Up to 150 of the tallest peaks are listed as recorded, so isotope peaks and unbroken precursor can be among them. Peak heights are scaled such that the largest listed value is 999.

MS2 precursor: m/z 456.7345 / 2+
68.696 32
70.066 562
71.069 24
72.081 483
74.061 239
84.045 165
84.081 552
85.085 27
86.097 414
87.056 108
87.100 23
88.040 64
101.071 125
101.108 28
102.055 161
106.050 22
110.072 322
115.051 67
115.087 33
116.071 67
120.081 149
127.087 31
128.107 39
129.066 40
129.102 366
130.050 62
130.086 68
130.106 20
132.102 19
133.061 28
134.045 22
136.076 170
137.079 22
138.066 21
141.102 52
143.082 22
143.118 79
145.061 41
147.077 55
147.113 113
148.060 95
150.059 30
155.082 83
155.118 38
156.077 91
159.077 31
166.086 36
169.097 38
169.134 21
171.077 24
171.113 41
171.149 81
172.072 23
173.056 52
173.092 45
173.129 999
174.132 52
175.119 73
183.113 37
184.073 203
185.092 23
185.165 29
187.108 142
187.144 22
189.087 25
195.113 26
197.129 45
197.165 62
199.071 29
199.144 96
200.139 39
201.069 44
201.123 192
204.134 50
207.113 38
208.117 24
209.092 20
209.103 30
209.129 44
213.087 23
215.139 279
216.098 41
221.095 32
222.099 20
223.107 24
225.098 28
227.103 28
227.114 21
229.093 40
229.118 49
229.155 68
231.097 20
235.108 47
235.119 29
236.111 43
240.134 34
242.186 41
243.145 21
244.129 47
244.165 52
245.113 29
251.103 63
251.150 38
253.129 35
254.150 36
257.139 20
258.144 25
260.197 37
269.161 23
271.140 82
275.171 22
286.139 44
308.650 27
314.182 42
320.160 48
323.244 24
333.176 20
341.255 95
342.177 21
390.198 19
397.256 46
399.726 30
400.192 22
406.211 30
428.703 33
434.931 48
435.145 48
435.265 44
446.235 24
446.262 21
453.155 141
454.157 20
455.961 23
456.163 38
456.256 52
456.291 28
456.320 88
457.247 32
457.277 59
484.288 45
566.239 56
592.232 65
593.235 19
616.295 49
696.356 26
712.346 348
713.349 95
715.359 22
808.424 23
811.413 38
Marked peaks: y_1 at 147.113, y_2 at 260.197, y_3 at 397.256, y_4 at 484.288, y_5 at 712.346, y_6 at 811.413, y_6++ at 406.211, b_2 at 201.123, y_1-H2O at 129.102, y_1-NH3 at 130.086, y_2-H2O at 242.186, b_2-H2O at 183.113, a_1 at 74.061, a_2 at 173.129, int. C(+125.05)SH-H2O at 435.145, int. C(+125.05)SH at 453.155, int. C(+125.05)SHI at 566.239, imm. V at 72.081, imm. K-NH3 at 84.081, imm. L/I at 86.097, imm. K at 101.108, imm. H at 110.072, imm. K-NH3 isotope at 85.085, imm. L/I isotope at 87.100, y_1-H2O isotope at 130.106, a_2 isotope at 174.132, int. C(+125.05)SH isotope at 454.157, y_5 isotope at 713.349
Putative peptide: TVC(+125.05)SHIK
How sure: 0.98
PTMs: N-ethylmaleimide on C3 | Formula: C39H65N11O12S | Theoretical neutral mass: 911.4535 Da | Matched intensity: 43% | Source protein: Large ribosomal subunit protein uL6 (rpl-9, Q95Y90) | Residues: 70-76

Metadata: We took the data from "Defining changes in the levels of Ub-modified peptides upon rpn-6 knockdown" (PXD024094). The material is from Caenorhabditis elegans. Sample details: material: whole worms; genotype: wild type; time: day 5 of adulthood; extract: diGly (K-ε-GG) peptide enrichment; treatment: vector RNAi (control). Peptides were generated by digestion with trypsin. Fragment spectra were generated by HCD and measured on Q Exactive HF.